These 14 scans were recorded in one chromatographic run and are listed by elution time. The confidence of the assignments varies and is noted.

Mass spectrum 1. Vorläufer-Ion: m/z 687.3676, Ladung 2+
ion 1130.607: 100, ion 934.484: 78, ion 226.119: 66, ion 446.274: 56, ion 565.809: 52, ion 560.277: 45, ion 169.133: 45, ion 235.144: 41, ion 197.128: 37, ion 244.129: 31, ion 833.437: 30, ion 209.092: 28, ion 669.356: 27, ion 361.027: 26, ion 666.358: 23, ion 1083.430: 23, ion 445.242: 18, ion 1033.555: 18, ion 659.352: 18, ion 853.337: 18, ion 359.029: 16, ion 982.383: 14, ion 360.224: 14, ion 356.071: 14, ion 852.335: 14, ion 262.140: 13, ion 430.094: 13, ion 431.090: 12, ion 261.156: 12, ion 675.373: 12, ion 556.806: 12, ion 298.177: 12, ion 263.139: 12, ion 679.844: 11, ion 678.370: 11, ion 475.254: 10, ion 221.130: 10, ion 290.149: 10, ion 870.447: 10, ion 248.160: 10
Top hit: DKPVTSATVDVNK (prob. 99%)
Ions assigned: 169.133 is int. PV-CO | 197.128 is int. PV | 226.119 is b2-H2O | 244.129 is b2 | 261.156 is y2 | 298.177 is int. PVT | 360.224 is y3 | 475.254 is y4 | 556.806 is y11-H2O++ | 565.809 is y11++ | 675.373 is y6 | 678.370 is prec-H2O++ | 833.437 is y8 | 934.484 is y9 | 1033.555 is y10 | 1130.607 is y11

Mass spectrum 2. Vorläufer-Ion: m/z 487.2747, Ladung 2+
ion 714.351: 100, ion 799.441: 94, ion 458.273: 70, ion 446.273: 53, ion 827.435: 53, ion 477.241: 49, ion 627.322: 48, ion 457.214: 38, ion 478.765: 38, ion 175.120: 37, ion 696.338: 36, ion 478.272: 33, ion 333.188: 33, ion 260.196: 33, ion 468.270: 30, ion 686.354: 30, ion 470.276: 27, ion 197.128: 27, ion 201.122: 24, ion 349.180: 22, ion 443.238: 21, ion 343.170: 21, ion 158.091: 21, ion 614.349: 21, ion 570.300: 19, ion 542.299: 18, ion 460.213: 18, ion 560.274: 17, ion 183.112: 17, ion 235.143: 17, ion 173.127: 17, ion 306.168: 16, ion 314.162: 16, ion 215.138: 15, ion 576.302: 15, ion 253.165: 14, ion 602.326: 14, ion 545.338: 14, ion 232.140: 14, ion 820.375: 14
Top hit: RADNIGSLK (prob. 99%)
Ions assigned: 173.127 is int. SL-CO | 183.112 is int. SL-H2O | 201.122 is int. SL | 260.196 is y2 | 314.162 is b6++ | 343.170 is b3 | 457.214 is b4 | 478.272 is prec-H2O++ | 478.765 is prec-NH3++ | 570.300 is b5 | 614.349 is y6-NH3 | 627.322 is b6 | 686.354 is a7 | 696.338 is b7-H2O | 714.351 is b7 | 799.441 is a8 | 827.435 is b8

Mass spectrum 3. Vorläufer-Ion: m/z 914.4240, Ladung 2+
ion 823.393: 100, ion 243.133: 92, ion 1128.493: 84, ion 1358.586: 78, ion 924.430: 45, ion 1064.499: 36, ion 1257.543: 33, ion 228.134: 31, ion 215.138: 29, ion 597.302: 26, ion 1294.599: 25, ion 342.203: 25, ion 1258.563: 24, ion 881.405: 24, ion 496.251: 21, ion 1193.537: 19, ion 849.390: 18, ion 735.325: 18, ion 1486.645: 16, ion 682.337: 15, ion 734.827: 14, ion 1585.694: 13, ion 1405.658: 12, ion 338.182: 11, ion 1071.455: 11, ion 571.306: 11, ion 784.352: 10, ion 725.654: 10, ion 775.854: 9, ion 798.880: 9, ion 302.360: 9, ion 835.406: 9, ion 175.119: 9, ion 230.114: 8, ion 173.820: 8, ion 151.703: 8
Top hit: IEVQTEGM(ox)TPETGTYR (prob. 99%)
Ions assigned: 175.119 is y1 | 215.138 is a2 | 228.134 is int. VQ | 230.114 is int. QT | 243.133 is b2 | 338.182 is y2 | 342.203 is b3 | 496.251 is y4 | 571.306 is b5 | 597.302 is y5 | 682.337 is b6-H2O | 734.827 is y13-H2O++ | 735.325 is y13-NH3++ | 784.352 is y14-H2O++ | 823.393 is y7 | 924.430 is y8 | 1064.499 is y10-CH4SO | 1128.493 is y10 | 1193.537 is y11-CH4SO | 1257.543 is y11 | 1358.586 is y12 | 1486.645 is y13 | 1585.694 is y14

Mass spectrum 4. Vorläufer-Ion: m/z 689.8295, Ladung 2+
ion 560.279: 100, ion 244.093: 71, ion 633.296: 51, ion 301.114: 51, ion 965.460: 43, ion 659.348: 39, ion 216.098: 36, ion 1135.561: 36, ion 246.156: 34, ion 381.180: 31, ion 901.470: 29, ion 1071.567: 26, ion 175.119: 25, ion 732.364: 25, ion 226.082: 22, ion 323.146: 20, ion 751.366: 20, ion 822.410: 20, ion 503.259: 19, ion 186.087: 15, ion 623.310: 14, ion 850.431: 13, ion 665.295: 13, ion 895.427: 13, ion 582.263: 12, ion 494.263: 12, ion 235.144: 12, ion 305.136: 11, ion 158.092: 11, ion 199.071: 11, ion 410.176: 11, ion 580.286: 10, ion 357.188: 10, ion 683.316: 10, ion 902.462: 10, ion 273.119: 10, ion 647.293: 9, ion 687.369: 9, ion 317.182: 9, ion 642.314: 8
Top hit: NEGIDVQEISM(ox)K (prob. 99%)
Ions assigned: 216.098 is a2 | 226.082 is b2-H2O | 244.093 is b2 | 273.119 is a3 | 301.114 is b3 | 317.182 is y3-CH4SO | 381.180 is y3 | 494.263 is y4 | 623.310 is y5 | 687.369 is y6-CH4SO | 751.366 is y6 | 850.431 is y7 | 965.460 is y8 | 1071.567 is y10-CH4SO | 1135.561 is y10

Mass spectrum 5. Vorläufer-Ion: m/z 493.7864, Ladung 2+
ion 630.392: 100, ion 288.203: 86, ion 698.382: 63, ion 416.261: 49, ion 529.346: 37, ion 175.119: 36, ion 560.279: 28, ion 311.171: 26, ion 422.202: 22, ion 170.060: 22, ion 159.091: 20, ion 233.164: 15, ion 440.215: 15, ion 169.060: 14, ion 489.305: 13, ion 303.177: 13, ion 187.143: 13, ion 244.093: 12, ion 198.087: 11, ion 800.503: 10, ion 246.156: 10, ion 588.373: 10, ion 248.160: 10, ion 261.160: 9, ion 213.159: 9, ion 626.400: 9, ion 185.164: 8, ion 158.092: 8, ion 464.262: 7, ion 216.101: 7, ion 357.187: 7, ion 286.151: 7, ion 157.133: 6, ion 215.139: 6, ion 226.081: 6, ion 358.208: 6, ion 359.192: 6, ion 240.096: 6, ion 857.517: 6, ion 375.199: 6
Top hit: EGGITILQR (prob. 90%) or EGGITLLQR (prob. 5%)
The sequence fits with Ile and with Leu.
Ions assigned, assuming the first: 158.092 is y1-NH3 | 169.060 is b2-H2O | 175.119 is y1 | 187.143 is int. IT-CO | 215.139 is int. IT | 216.101 is a3 | 226.081 is b3-H2O | 244.093 is b3 | 286.151 is y2-NH3 | 303.177 is y2 | 416.261 is y3 | 440.215 is b5-H2O | 529.346 is y4 | 630.392 is y5 | 800.503 is y7 | 857.517 is y8

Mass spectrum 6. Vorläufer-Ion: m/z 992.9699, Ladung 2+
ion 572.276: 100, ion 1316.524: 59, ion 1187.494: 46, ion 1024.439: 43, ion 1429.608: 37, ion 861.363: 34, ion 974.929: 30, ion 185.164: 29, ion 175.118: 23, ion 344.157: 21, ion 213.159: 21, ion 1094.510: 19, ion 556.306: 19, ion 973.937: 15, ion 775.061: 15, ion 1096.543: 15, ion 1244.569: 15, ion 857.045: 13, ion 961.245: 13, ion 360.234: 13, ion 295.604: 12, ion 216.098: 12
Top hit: VLSQQIEYYSSDPNADR (prob. 99%)
Ions assigned: 175.118 is y1 | 185.164 is a2 | 213.159 is b2 | 216.098 is int. SQ | 344.157 is y3-NH3 | 556.306 is b5 | 572.276 is y5 | 861.363 is y8 | 1024.439 is y9 | 1187.494 is y10 | 1316.524 is y11 | 1429.608 is y12

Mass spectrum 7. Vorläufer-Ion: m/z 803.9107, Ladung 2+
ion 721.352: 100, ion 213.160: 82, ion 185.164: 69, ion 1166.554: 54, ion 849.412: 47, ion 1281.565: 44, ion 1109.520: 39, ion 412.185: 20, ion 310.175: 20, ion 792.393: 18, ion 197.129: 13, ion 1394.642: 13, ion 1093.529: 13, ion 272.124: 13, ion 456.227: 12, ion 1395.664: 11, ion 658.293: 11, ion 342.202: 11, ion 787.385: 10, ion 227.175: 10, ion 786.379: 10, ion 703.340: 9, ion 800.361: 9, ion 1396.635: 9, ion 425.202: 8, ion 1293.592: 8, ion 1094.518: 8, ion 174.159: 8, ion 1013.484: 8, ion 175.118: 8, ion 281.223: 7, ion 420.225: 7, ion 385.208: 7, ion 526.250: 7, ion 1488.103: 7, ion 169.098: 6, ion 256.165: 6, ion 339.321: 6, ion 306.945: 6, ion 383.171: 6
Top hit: VLIDGPYGAPAQDYK (prob. 99%)
Ions assigned: 169.098 is int. AP | 185.164 is a2 | 213.160 is b2 | 227.175 is int. LI | 310.175 is y2 | 342.202 is int. LID | 412.185 is int. PAQD | 425.202 is y3 | 703.340 is y6-H2O | 721.352 is y6 | 792.393 is y7 | 849.412 is y8 | 1109.520 is y10 | 1166.554 is y11 | 1281.565 is y12 | 1394.642 is y13

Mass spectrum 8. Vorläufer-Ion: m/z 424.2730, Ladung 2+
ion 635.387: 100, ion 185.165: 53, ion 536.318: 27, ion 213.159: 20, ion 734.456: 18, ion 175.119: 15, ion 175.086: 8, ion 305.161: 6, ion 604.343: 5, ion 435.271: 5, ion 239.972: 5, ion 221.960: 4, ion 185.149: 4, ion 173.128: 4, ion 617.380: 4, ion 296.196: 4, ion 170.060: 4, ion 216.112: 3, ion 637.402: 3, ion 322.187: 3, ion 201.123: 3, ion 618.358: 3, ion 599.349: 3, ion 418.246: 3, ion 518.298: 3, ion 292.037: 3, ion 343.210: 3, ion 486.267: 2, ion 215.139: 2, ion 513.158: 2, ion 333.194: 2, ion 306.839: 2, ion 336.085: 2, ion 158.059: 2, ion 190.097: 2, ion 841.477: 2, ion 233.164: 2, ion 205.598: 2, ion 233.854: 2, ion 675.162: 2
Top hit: IVVTIFR (prob. 99%)
Ions assigned: 173.128 is int. VT-CO | 175.119 is y1 | 185.165 is a2 | 201.123 is int. VT | 213.159 is b2 | 215.139 is int. TI | 305.161 is y2-NH3 | 322.187 is y2 | 418.246 is y3-NH3 | 435.271 is y3 | 536.318 is y4 | 617.380 is y5-H2O | 618.358 is y5-NH3 | 635.387 is y5 | 734.456 is y6

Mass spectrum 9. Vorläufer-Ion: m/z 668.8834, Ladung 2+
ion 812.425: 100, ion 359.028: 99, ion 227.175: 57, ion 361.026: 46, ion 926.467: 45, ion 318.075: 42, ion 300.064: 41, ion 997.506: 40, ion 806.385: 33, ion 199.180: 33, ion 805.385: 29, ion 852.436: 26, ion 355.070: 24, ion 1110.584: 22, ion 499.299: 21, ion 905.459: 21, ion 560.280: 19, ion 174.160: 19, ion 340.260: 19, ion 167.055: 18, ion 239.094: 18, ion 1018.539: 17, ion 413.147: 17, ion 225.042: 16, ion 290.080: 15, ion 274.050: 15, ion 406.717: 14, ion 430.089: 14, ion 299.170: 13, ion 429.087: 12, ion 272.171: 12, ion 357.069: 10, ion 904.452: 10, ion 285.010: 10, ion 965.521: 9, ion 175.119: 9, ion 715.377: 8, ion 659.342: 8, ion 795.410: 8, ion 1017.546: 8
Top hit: LLLANPTDINPR (prob. 99%)
Ions assigned: 175.119 is y1 | 199.180 is a2 | 227.175 is b2 | 272.171 is y2 | 299.170 is int. LAN | 340.260 is b3 | 406.717 is y7++ | 499.299 is y4 | 715.377 is y6 | 812.425 is y7 | 926.467 is y8 | 997.506 is y9 | 1110.584 is y10

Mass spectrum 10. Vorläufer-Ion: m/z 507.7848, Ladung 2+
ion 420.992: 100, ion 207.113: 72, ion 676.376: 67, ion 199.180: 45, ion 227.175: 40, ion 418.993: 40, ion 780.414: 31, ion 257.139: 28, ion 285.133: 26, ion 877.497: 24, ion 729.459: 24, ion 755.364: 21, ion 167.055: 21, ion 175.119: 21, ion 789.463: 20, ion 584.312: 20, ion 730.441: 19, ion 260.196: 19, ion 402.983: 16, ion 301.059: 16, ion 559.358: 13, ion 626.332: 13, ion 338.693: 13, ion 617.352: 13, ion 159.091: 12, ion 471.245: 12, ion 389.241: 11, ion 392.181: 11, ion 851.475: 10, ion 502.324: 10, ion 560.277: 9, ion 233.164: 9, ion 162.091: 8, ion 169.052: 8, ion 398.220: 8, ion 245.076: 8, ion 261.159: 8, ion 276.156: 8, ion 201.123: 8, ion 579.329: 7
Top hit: HFLLDEIK (prob. 99%)
Ions assigned: 257.139 is a2 | 260.196 is y2 | 285.133 is b2 | 389.241 is y3 | 398.220 is b3 | 471.245 is int. LLDE | 617.352 is y5 | 626.332 is b5 | 730.441 is y6 | 755.364 is b6 | 877.497 is y7

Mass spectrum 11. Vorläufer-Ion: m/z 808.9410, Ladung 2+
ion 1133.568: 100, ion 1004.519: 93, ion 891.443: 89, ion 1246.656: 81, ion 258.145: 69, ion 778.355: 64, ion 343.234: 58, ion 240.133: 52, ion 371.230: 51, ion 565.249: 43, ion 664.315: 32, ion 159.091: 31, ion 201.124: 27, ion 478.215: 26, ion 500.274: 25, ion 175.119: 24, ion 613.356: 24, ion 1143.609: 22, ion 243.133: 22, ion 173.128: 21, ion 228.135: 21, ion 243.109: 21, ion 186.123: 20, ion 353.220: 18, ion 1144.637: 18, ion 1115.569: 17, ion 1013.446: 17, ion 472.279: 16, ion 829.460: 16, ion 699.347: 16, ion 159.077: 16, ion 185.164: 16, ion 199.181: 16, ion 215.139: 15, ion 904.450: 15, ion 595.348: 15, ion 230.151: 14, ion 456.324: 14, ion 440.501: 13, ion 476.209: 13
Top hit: LSGLLELLNVSSDEK (prob. 99%)
Ions assigned: 173.128 is a2 | 201.124 is b2 | 215.139 is int. LE-CO | 228.135 is int. LN | 230.151 is a3 | 240.133 is b3-H2O | 243.133 is int. LE | 258.145 is b3 | 343.234 is a4 | 353.220 is b4-H2O | 371.230 is b4 | 478.215 is y4 | 565.249 is y5 | 595.348 is b6-H2O | 613.356 is b6 | 664.315 is y6 | 778.355 is y7 | 891.443 is y8 | 1004.519 is y9 | 1115.569 is y10-H2O | 1133.568 is y10 | 1246.656 is y11

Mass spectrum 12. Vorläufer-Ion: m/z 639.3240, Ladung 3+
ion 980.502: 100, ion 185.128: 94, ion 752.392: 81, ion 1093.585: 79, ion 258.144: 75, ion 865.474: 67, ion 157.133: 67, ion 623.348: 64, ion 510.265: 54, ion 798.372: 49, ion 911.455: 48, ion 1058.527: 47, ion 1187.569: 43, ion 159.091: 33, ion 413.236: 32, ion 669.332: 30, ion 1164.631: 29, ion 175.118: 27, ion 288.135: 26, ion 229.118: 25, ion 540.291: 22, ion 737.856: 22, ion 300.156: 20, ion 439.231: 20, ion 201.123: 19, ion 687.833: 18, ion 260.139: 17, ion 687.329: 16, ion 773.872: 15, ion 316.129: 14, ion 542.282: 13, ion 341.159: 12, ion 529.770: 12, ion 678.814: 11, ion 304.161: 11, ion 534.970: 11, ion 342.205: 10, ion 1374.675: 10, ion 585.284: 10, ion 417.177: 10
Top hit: SGLIATWEFLEEHVER (prob. 99%)
Ions assigned: 159.091 is Imm-W | 175.118 is y1 | 258.144 is b3 | 304.161 is y2 | 417.177 is int. TWE | 529.770 is y8++ | 540.291 is y4 | 585.284 is y9-H2O++ | 669.332 is y5 | 678.814 is y10-NH3++ | 687.329 is y10++ | 687.833 is y10++ 13C | 737.856 is y11++ | 798.372 is y6 | 911.455 is y7 | 1058.527 is y8 | 1187.569 is y9
Likely co-fragmented peptide: LALDLEIATYR, charge 2, m/z 639.36; its peaks: 185.128 is b2 | 439.231 is y3 | 510.265 is y4 | 623.348 is y5 | 752.392 is y6 | 865.474 is y7 | 980.502 is y8 | 1093.585 is y9 | 1164.631 is y10

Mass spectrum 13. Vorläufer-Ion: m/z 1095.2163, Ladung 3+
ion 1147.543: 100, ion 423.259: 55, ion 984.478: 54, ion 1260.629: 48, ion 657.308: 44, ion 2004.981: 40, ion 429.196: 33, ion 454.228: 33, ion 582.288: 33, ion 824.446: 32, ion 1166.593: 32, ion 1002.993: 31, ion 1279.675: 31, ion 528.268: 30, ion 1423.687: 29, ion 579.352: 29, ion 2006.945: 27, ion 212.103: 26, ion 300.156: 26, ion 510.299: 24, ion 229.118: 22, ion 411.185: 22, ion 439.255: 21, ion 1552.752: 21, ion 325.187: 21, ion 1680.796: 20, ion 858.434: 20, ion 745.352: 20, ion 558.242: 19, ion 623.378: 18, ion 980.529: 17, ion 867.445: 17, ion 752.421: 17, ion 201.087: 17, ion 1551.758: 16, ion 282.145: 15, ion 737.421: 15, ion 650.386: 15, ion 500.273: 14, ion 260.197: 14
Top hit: EAVEVEPILDALPNLEQYIYC(cam)SSAGVYLK (prob. 99%)
Ions assigned: 201.087 is b2 | 212.103 is int. PN | 229.118 is int. VE | 260.197 is y2 | 282.145 is b3-H2O | 300.156 is b3 | 325.187 is int. LPN | 411.185 is b4-H2O | 423.259 is y3 | 429.196 is b4 | 439.255 is int. VEPI | 454.228 is int. PNLE | 500.273 is a5 | 528.268 is b5 | 579.352 is y5 | 582.288 is int. PNLEQ | 623.378 is int. PILDAL | 650.386 is y6 | 657.308 is b6 | 737.421 is y7 | 745.352 is int. PNLEQY | 824.446 is y8 | 867.445 is b8 | 980.529 is b9 | 984.478 is y9 | 1002.993 is y17++ | 1147.543 is y10 | 1166.593 is b11 | 1260.629 is y11 | 1279.675 is b12 | 1423.687 is y12 | 1551.758 is y13 | 1552.752 is y13 13C | 1680.796 is y14 | 2004.981 is y17

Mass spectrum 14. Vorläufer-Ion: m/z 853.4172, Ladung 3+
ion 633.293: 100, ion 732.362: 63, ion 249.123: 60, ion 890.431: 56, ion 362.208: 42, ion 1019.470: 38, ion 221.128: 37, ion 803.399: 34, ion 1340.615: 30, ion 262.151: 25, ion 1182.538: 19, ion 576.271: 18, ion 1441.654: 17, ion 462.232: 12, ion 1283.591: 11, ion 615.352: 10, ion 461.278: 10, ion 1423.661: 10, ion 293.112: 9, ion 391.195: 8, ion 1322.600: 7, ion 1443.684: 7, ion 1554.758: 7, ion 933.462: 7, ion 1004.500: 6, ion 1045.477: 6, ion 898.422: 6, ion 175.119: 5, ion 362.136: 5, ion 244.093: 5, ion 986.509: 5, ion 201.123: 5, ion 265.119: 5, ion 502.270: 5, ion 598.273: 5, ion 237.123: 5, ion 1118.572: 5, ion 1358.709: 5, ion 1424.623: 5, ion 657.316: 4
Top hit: unknown

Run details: organism=Nicotiana benthamiana. Experimental condition: material: leaf; treatment: biotin labelling; time: 30 min; extract: streptavidin enrichment of biotinylated proteins. Enzyme used for proteolysis: trypsin. Acquired on Q Exactive with HCD.